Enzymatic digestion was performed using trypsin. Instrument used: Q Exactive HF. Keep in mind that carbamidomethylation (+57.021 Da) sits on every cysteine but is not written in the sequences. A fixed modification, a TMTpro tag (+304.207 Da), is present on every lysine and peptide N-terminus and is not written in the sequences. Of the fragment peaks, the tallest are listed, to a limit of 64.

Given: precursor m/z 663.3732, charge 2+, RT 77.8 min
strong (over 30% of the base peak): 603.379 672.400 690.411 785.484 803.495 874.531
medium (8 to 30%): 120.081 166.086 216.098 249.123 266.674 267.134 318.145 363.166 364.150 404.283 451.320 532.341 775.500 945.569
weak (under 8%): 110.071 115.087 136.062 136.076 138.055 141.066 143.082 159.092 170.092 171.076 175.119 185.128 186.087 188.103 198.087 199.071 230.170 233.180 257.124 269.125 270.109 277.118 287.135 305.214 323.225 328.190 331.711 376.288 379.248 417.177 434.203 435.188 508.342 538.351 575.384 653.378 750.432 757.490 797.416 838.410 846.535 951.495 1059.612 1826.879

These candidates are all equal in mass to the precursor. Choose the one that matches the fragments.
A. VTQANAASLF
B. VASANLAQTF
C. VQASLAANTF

C
Matched b and y ions stand at 2 for A, 4 for B and 10 for C.

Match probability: 0.99
Ion assignments:
mz,ion
166.086,y1 +F
267.134,y2 +T
404.283,b1 +V
532.341,b2 +Q
603.379,b3 +A
690.411,b4 +S
803.495,b5 +L
874.531,b6 +A
945.569,b7 +A
1059.612,b8 +N
249.123,y2-H2O
363.166,y3-H2O
364.150,y3-NH3
434.203,y4-H2O
435.188,y4-NH3
672.400,b4-H2O
785.484,b5-H2O
376.288,a1
575.384,a3
775.500,a5
846.535,a6
115.087,int AA-CO
143.082,int AA
185.128,int LA
186.087,int AN
188.103,int NT-CO
198.087,int NT-H2O
216.098,int NT
257.124,int AAN
269.125,int QAS-H2O
287.135,int QAS
120.081,imm(F)
305.214,whole tag